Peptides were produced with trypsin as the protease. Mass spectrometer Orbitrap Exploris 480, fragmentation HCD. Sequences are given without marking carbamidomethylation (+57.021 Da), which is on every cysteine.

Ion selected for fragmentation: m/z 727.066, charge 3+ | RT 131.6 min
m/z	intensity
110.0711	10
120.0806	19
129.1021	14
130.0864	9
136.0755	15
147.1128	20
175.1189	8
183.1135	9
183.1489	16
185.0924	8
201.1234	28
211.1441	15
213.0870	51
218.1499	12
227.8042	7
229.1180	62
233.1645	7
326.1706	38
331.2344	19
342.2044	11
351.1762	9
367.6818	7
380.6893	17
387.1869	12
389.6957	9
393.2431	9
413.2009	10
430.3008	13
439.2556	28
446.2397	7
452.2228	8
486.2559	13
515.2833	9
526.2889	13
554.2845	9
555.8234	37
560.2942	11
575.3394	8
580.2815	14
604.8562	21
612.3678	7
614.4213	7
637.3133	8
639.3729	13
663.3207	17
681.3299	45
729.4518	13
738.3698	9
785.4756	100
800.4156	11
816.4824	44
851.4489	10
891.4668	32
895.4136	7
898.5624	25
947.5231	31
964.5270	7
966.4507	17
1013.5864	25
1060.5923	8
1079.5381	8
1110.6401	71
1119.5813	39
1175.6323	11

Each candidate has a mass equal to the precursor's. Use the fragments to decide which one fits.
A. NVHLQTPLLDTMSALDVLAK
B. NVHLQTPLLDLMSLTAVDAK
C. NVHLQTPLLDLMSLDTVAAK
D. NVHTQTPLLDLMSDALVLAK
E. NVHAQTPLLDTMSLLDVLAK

Answer: D, NVHTQTPLLDLMSDALVLAK. b and y ions matched in the spectrum: 8 for A, 3 for B, 3 for C, 18 for D and 6 for E.

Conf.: 0.99
Explained peaks: 147.1128 [y1] | 218.1499 [y2] | 331.2344 [y3] | 430.3008 [y4] | 614.4213 [y6] | 729.4518 [y7] | 816.4824 [y8] | 947.5231 [y9] | 1175.6323 [y11] | 351.1762 [b3] | 452.2228 [b4] | 580.2815 [b5] | 681.3299 [b6] | 389.6957 [b7^2] | 891.4668 [b8] | 446.2397 [b8^2] | 1119.5813 [b10] | 560.2942 [b10^2] | 129.1021 [y1-18] | 130.0864 [y1-17] | 201.1234 [y2-17] | 663.3207 [b6-18] | 380.6893 [b7-18^2] | 342.2044 [internal LLD] | 387.1869 [internal SDAL] | 439.2556 [internal PLLD] | 110.0711 [imm. H]